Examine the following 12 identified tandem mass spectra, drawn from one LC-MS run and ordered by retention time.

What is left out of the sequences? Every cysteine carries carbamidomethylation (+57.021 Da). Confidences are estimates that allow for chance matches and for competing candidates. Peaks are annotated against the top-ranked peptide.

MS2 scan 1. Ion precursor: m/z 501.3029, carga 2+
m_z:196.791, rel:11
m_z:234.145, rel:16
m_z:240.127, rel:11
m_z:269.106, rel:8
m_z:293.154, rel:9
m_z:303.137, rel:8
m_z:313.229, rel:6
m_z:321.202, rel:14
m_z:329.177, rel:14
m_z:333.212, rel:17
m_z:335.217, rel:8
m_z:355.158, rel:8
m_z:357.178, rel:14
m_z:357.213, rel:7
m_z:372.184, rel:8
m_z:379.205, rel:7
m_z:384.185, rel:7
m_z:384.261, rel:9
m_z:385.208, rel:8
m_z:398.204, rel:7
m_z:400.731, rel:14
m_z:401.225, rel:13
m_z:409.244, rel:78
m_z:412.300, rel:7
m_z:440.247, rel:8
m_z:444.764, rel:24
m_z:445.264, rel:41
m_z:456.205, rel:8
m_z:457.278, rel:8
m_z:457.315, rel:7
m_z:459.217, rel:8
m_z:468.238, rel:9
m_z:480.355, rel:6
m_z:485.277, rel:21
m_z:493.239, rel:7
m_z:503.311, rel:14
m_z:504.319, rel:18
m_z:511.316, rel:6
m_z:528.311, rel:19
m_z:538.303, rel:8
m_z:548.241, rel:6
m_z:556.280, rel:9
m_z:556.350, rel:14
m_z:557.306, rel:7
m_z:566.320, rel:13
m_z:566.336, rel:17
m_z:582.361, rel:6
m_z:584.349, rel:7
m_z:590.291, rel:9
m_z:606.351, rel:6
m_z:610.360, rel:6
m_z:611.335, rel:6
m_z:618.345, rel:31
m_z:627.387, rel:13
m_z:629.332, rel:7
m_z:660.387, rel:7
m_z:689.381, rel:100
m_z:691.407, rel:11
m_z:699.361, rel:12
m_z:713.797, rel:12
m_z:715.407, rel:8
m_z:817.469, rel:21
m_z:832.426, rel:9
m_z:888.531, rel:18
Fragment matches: [(234.15, "y2+"), (313.23, "b3+"), (333.21, "y3+"), (357.18, "int. ADGI"), (357.21, "int. GIVS"), (384.26, "b4+"), (385.21, "int. DGIV"), (400.73, "y8-NH3++"), (409.24, "y8++"), (444.76, "y9++"), (503.31, "y5+"), (538.30, "b6-H2O+"), (618.35, "y6+"), (689.38, "y7+"), (817.47, "y8+"), (888.53, "y9+")]
Possible identities:
1. LAKADGIVSK (99%)
Elemental formula: C44H80N12O14; Precursor neutral mass: 1000.591 Da

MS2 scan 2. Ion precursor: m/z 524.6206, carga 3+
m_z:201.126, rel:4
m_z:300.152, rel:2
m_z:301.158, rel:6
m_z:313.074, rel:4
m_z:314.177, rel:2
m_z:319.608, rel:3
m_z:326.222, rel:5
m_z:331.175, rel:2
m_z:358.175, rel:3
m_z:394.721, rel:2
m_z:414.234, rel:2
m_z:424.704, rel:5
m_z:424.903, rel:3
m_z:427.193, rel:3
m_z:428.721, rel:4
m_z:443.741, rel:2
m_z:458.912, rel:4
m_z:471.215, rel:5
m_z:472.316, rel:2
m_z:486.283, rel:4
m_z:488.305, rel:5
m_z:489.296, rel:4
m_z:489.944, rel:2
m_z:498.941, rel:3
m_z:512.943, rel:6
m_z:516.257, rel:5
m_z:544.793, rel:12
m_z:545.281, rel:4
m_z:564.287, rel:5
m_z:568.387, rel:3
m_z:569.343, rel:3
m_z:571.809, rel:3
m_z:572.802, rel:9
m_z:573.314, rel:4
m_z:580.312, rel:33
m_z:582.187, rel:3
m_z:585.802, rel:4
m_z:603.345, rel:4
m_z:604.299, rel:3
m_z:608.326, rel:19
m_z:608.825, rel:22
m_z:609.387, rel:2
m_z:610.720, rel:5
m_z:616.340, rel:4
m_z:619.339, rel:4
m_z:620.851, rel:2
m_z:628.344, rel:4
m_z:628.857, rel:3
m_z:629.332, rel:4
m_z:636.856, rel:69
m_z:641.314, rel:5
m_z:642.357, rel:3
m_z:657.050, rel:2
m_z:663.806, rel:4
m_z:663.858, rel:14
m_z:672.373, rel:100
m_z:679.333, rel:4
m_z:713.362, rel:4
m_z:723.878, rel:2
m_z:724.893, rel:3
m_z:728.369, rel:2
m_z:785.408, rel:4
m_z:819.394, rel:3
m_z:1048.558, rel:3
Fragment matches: [(201.13, "a2+"), (300.15, "b3+"), (424.90, "y11+++"), (544.79, "y9++"), (580.31, "y10++"), (628.34, "y11-NH3++"), (636.86, "y11++"), (663.86, "y12-NH3++"), (672.37, "y12++"), (819.39, "y7+")]
Possible identities:
1. DLALAIRDSERQGK (90%)
Elemental formula: C65H114N22O23; Precursor neutral mass: 1570.840 Da

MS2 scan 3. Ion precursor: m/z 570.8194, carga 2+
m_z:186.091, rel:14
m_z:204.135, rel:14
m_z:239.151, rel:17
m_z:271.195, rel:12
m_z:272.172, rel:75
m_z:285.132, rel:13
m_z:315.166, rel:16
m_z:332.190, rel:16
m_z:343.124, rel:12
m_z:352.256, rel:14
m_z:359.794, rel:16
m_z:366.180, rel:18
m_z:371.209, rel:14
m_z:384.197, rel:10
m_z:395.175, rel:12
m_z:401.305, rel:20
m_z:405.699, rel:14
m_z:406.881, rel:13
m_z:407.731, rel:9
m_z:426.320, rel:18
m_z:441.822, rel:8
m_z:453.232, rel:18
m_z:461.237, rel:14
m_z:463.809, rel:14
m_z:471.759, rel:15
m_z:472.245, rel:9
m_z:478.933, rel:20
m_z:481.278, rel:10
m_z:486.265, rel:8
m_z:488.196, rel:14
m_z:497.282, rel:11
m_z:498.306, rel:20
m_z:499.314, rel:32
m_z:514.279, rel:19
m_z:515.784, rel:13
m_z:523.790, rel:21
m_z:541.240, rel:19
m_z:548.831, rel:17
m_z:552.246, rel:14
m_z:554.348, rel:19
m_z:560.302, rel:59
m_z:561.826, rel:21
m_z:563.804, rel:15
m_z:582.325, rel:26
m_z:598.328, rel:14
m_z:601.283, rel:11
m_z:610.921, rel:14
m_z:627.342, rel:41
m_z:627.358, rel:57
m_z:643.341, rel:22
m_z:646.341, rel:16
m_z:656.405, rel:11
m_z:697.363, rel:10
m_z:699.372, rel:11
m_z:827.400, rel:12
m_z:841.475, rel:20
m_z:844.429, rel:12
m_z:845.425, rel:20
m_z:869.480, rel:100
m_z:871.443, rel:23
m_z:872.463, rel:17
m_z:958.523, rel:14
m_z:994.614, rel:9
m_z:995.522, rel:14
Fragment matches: [(272.17, "y2+"), (481.28, "b4-NH3+"), (498.31, "b4+"), (514.28, "y8++"), (561.83, "p-H2O++"), (627.34, "b5+"), (643.34, "y5+"), (841.48, "a7+"), (869.48, "b7+"), (871.44, "y7+")]
Possible identities:
1. IRIDELEPR (99%)
Elemental formula: C49H85N15O16; Precursor neutral mass: 1139.624 Da
Likely interfering peptide: LALFHVEQGK [z=2] - y2+ 204.14, y4+ 461.24, y5+ 560.30, y6+ 697.36, y7+ 844.43

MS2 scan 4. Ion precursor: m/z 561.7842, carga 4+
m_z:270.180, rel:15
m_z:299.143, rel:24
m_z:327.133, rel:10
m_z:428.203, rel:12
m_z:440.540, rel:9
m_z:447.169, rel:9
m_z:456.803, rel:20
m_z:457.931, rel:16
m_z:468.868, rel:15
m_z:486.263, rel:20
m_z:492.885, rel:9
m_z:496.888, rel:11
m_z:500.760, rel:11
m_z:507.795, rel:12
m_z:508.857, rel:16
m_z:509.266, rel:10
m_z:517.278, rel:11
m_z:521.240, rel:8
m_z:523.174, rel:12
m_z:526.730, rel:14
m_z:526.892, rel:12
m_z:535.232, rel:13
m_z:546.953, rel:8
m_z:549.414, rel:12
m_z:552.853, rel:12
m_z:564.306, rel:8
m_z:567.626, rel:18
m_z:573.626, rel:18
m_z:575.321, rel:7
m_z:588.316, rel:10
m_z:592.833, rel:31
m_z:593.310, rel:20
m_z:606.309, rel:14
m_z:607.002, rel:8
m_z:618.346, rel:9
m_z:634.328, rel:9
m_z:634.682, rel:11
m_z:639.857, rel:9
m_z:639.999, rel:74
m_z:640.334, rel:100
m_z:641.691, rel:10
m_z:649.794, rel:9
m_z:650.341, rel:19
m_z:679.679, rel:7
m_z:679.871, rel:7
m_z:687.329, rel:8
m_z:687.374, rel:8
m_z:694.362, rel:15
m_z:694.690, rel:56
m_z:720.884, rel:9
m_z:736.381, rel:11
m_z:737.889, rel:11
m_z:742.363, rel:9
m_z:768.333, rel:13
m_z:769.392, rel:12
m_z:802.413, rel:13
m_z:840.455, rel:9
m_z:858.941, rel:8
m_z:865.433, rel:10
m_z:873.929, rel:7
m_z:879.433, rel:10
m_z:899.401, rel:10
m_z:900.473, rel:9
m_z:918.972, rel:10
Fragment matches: [(270.18, "int. VGL"), (299.14, "a2+"), (327.13, "b2+"), (517.28, "y5+"), (592.83, "y11++"), (606.31, "y16+++"), (640.00, "y17+++"), (640.33, "y17+++ isotope"), (650.34, "y12++"), (687.37, "y7+"), (694.36, "y18+++"), (900.47, "y16-NH3++")]
Possible identities:
1. YYTVFDRDQNRVGLAEAAR (90%)
Elemental formula: C98H150N30O31; Species: Ovis aries; Precursor neutral mass: 2243.108 Da

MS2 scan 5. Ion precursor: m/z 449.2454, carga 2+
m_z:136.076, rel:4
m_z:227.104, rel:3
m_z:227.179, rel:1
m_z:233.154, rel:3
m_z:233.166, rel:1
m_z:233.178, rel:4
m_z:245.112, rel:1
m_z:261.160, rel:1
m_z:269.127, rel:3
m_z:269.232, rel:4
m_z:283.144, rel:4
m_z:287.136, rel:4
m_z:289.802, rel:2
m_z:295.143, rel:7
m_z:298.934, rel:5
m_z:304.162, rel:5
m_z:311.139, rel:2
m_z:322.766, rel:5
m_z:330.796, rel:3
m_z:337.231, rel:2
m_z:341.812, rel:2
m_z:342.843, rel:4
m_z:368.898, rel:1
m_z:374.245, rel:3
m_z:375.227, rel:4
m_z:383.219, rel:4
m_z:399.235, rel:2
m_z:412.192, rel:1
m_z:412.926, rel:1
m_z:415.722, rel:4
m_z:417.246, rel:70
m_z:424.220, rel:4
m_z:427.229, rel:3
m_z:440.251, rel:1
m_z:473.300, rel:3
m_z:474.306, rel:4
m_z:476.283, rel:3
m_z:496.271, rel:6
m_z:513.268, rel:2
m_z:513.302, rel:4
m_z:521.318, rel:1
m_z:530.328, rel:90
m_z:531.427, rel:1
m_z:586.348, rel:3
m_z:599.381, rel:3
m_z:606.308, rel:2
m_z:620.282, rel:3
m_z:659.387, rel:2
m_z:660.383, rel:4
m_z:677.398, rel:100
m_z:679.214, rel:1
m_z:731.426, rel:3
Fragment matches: [(136.08, "Y immonium"), (233.17, "int. FL-CO"), (261.16, "int. FL"), (283.14, "int. YF-CO"), (287.14, "y2-NH3+"), (304.16, "y2+"), (311.14, "int. YF"), (374.25, "int. FLI"), (399.24, "y3-H2O+"), (417.25, "y3+"), (424.22, "int. YFL"), (513.30, "y4-NH3+"), (530.33, "y4+"), (659.39, "y5-H2O+"), (660.38, "y5-NH3+"), (677.40, "y5+")]
Possible identities:
1. GYFLIER (99%)
Elemental formula: C43H64N10O11; Precursor neutral mass: 896.476 Da

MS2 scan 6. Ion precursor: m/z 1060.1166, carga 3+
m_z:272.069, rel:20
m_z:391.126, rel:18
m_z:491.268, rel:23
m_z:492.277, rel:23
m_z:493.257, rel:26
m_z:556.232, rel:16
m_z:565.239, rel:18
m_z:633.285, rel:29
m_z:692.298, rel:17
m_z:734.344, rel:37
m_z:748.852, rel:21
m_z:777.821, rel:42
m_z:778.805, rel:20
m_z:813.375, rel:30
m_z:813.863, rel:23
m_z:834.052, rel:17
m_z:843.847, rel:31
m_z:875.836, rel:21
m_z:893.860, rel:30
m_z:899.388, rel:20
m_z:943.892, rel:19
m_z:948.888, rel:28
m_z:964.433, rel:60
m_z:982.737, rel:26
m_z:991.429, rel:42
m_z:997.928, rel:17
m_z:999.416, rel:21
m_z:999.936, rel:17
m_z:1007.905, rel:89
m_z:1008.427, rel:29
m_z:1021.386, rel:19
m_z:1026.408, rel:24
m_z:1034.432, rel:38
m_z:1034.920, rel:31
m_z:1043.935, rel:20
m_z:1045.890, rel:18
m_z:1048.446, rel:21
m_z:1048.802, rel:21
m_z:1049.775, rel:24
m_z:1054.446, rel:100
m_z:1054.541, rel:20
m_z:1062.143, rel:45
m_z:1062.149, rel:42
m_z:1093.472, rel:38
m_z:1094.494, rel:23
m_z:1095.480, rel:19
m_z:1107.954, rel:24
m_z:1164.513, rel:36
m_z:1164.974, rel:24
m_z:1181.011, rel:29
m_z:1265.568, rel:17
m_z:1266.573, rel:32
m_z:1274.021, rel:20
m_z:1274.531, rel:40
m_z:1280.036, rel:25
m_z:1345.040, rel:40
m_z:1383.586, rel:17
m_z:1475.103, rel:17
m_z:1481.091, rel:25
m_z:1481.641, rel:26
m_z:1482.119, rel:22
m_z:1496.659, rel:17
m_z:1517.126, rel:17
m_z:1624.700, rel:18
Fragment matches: [(391.13, "int. CET"), (491.27, "y4+"), (633.29, "y11++"), (777.82, "y13++"), (948.89, "b17-NH3++"), (964.43, "y8+"), (991.43, "y18++"), (999.42, "b18-NH3++"), (1007.91, "b18++"), (1034.43, "b19-H2O++"), (1034.92, "b19-NH3++"), (1054.45, "p-NH3+++"), (1093.47, "y9+"), (1107.95, "b20++"), (1164.51, "y10+"), (1164.97, "b21++"), (1265.57, "y11+"), (1280.04, "b23++"), (1475.10, "y26++"), (1481.09, "b26++"), (1624.70, "b15+")]
Possible identities:
1. TKCDQWSGFSGGAIECETAENTEECIAK (90%)
Elemental formula: C130H200N36O51S3; Precursor neutral mass: 3177.328 Da

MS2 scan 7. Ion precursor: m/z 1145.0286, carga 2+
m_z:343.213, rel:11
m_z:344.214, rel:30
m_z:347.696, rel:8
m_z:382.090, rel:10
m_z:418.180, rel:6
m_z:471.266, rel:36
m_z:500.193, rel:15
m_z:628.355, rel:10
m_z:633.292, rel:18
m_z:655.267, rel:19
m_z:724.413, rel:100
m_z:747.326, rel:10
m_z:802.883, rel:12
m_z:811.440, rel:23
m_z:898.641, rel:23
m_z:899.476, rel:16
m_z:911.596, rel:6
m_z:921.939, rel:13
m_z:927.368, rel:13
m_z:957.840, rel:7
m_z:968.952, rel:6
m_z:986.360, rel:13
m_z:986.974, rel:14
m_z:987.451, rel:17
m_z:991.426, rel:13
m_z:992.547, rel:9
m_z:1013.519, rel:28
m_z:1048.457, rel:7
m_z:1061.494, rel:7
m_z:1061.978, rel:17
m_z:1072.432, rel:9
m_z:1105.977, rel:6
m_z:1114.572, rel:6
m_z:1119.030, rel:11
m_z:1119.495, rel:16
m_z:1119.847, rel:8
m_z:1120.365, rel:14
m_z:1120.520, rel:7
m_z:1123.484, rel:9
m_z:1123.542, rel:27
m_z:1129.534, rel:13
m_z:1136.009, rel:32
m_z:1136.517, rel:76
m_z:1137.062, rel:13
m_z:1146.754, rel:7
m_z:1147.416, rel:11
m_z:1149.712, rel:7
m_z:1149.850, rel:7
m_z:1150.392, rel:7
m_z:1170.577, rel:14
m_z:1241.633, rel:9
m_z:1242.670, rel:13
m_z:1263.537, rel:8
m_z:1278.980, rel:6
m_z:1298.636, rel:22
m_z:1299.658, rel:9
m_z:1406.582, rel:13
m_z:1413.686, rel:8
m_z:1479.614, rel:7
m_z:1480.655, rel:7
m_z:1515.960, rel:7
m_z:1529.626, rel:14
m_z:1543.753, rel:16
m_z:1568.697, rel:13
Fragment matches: [(343.21, "y3+"), (471.27, "y4+"), (633.29, "b5+"), (724.41, "y7+"), (811.44, "y8+"), (921.94, "y18++"), (991.43, "b8+"), (1048.46, "b9+"), (1119.50, "b10+"), (1136.01, "p-H2O++"), (1136.52, "p-NH3++"), (1170.58, "y12+"), (1241.63, "y13+"), (1298.64, "y14+"), (1413.69, "y15+")]
Possible identities:
1. IGFEWNEDGAGTNSSPGVQPAR (90%)
Elemental formula: C98H145N29O35; Precursor neutral mass: 2288.043 Da

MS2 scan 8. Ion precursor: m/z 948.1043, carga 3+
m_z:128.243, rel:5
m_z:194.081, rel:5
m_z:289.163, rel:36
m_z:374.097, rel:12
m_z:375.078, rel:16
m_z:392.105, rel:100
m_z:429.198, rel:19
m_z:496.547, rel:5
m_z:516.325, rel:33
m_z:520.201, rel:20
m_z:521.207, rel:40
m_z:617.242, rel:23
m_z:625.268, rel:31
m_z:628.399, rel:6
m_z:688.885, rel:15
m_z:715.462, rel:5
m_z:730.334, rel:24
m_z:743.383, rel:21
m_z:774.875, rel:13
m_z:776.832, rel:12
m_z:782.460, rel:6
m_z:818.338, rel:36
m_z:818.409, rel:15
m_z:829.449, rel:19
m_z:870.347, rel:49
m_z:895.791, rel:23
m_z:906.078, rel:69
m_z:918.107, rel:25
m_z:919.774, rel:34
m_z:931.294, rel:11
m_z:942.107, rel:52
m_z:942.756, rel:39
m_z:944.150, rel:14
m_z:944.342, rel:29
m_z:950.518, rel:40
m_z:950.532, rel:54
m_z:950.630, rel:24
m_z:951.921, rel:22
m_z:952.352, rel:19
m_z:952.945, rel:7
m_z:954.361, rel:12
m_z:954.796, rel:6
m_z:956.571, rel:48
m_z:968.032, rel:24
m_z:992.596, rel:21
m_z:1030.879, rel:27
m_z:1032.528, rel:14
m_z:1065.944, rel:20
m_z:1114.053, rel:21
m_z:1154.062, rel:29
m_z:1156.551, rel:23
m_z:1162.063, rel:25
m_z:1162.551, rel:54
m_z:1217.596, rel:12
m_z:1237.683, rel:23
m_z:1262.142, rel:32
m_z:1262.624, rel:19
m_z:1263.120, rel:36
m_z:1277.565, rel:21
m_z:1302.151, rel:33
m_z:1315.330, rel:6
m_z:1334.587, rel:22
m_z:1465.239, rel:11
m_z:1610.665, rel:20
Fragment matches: [(289.16, "y2+"), (374.10, "b3-H2O+"), (392.11, "b3+"), (520.20, "b4+"), (617.24, "b5+"), (625.27, "b10++"), (942.11, "p-H2O+++"), (944.34, "b8-H2O+"), (1162.06, "y19++"), (1217.60, "y20-NH3++"), (1277.57, "b21++"), (1334.59, "b22++")]
Possible identities:
1. CCAKPESERMPCTEDYLSLILNR (90%)
Elemental formula: C117H192N34O40S4; Precursor neutral mass: 2841.291 Da

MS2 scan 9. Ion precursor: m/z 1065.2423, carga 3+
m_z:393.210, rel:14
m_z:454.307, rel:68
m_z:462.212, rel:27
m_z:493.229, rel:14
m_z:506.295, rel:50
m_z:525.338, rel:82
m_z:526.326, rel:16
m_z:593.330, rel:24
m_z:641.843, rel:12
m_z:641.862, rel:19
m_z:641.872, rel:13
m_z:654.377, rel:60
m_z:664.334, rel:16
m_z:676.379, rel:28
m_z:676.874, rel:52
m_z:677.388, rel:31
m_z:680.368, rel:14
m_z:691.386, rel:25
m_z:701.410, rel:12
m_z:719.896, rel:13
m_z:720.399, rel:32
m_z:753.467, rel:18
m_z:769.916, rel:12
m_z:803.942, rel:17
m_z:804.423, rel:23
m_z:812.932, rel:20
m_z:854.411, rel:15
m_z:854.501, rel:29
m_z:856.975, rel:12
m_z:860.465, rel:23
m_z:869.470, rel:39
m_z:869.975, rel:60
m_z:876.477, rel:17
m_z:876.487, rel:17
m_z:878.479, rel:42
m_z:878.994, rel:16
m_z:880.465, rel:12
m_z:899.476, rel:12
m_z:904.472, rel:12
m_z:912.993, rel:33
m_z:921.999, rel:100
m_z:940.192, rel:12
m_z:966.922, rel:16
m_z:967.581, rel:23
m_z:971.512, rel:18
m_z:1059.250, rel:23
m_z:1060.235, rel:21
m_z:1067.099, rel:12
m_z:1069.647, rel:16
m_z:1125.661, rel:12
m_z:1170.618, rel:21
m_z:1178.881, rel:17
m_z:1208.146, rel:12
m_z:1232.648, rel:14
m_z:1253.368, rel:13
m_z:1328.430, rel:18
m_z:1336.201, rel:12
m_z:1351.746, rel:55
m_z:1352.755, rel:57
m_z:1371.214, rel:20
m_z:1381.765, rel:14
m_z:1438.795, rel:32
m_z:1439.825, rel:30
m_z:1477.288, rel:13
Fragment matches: [(393.21, "b3+"), (454.31, "y4+"), (506.30, "b4+"), (525.34, "y5+"), (641.86, "b12++"), (654.38, "y6+"), (676.38, "y13++"), (691.39, "b13++"), (719.90, "y14++"), (769.92, "b15-NH3++"), (812.93, "b16-H2O++"), (854.50, "y8+"), (869.47, "b17-H2O++"), (869.98, "b17-NH3++"), (878.48, "b17++"), (912.99, "b18-H2O++"), (922.00, "b18++"), (967.58, "y9+"), (971.51, "b9+"), (1059.25, "p-H2O+++"), (1125.66, "y11+"), (1170.62, "b23++"), (1336.20, "y27-NH3++"), (1351.75, "y13+"), (1352.76, "y13+ isotope"), (1381.77, "b13+"), (1438.80, "y14+")]
Possible identities:
1. KYTLPPGVDPTLVSSSLSPEGTLTVEAPLPK (90%)
Elemental formula: C145H237N33O47; Precursor neutral mass: 3192.705 Da

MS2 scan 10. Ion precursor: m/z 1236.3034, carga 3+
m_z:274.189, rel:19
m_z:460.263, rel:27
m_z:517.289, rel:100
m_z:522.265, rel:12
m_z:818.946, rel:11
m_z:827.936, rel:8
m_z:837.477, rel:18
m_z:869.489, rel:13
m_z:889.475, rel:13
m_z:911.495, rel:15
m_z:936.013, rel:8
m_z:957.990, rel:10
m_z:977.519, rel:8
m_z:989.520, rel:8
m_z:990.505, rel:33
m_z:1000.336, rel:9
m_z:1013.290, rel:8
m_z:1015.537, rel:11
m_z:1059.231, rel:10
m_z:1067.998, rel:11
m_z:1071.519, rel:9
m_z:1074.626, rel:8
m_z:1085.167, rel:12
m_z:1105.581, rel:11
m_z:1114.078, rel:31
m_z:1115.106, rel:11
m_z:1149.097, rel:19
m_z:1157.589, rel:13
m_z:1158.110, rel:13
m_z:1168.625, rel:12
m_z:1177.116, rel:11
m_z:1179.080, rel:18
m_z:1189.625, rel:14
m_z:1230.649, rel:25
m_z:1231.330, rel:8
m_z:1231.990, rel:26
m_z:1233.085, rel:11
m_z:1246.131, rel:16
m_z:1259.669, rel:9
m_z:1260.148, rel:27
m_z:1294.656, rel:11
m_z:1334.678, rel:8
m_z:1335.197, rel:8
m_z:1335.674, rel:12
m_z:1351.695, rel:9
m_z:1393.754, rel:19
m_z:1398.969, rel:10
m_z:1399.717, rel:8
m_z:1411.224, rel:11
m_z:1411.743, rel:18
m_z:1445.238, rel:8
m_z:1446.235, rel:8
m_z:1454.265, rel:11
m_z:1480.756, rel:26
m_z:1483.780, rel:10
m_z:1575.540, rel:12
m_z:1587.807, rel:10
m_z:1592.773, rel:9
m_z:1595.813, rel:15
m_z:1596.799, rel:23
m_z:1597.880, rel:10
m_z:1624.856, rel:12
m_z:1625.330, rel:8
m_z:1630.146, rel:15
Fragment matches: [(274.19, "y2+"), (460.26, "y3+"), (517.29, "y4+"), (911.50, "b9+"), (989.52, "y9+"), (1071.52, "y20++"), (1105.58, "b21-NH3++"), (1114.08, "b21++"), (1149.10, "b22-NH3++"), (1157.59, "b22++"), (1177.12, "b23-H2O++"), (1189.63, "y11+"), (1230.65, "p-NH3+++"), (1259.67, "b24++"), (1294.66, "b25-NH3++"), (1334.68, "y25++"), (1351.70, "b13+"), (1445.24, "b28-NH3++"), (1480.76, "y14+"), (1587.81, "y30-H2O++"), (1595.81, "b31++"), (1625.33, "y31++")]
Possible identities:
1. LQESGPSLVKPSQTLSLTCTVSGFSLTSNAVGWVR (90%)
Elemental formula: C162H264N44O53S; Precursor neutral mass: 3705.888 Da

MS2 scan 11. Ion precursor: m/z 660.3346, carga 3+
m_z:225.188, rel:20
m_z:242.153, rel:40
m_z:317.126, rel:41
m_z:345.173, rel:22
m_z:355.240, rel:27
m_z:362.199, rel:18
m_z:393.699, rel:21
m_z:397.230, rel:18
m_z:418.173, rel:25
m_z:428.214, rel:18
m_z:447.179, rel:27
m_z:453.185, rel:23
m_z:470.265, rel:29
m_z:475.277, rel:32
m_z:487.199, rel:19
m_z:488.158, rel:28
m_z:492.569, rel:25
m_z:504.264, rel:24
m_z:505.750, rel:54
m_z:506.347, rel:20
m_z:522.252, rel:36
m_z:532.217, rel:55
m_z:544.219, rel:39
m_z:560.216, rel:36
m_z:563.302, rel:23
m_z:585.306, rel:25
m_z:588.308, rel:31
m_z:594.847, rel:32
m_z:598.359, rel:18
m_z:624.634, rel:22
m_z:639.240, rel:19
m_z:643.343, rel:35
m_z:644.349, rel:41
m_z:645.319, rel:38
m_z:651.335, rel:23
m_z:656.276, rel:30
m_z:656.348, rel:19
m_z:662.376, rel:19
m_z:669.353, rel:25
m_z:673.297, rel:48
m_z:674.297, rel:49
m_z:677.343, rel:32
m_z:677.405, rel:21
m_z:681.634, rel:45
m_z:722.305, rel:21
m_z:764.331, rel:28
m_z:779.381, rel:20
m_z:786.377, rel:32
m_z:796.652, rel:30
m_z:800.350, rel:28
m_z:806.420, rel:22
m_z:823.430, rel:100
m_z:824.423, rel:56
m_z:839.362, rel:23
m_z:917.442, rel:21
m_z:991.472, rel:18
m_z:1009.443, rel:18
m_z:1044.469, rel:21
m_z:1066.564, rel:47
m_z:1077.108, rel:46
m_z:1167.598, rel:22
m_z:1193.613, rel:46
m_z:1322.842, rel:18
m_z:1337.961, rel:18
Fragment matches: [(317.13, "b3+"), (345.17, "y3-NH3+"), (362.20, "y3+"), (428.21, "int. ADQI"), (532.22, "a5+"), (560.22, "b5+"), (588.31, "y10-H2O++"), (643.34, "y6-NH3+"), (656.28, "b6-NH3+"), (673.30, "b6+"), (786.38, "b7+"), (823.43, "y7+"), (1193.61, "y10+")]
Possible identities:
1. NMADQIIQEIYGQIQSK (90%)
Elemental formula: C85H139N23O29S; Precursor neutral mass: 1977.982 Da

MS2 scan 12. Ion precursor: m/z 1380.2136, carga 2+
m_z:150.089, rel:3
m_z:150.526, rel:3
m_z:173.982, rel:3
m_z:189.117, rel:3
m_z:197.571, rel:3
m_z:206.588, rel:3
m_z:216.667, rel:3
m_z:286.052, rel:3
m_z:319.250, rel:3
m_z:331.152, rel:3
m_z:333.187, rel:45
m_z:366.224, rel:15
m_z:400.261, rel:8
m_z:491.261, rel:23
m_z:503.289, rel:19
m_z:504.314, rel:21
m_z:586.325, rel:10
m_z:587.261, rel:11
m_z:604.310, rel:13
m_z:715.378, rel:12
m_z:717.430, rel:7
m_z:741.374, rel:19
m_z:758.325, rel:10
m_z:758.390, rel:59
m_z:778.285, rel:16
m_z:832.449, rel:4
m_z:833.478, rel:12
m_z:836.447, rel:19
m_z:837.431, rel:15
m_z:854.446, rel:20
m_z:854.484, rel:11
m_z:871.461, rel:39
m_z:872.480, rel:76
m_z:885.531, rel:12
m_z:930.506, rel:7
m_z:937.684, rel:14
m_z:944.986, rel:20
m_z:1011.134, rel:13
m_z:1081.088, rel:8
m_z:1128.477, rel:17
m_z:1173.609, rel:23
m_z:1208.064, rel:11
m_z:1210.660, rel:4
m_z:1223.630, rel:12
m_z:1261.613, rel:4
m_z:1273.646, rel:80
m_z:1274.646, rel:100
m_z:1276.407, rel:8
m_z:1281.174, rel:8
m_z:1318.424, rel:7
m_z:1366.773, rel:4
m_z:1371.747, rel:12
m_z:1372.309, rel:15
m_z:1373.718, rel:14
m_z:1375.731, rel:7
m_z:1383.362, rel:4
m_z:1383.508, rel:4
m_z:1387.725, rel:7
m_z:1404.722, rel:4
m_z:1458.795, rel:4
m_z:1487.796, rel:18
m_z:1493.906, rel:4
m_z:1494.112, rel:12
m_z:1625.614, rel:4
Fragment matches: [(333.19, "y3+"), (503.29, "y5+"), (717.43, "y7+"), (741.37, "b8-NH3+"), (758.39, "b8+"), (832.45, "y8+"), (854.45, "b9-NH3+"), (871.46, "b9+"), (944.99, "y18++"), (1173.61, "y23++"), (1210.66, "b12+"), (1273.65, "y13+"), (1274.65, "y13+ isotope"), (1373.72, "b13+")]
Possible identities:
1. SNLVGMGVIPLEYLPGESADTLGLTGR (90%)
Elemental formula: C121H199N31O40S; Precursor neutral mass: 2758.413 Da

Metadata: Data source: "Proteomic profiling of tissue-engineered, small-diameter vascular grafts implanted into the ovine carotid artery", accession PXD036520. The biological source of the sample is Ovis aries. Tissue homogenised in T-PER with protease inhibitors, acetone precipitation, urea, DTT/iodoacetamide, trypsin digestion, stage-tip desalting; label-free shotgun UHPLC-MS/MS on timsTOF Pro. Enzyme: trypsin. Recorded on timsTOF Pro.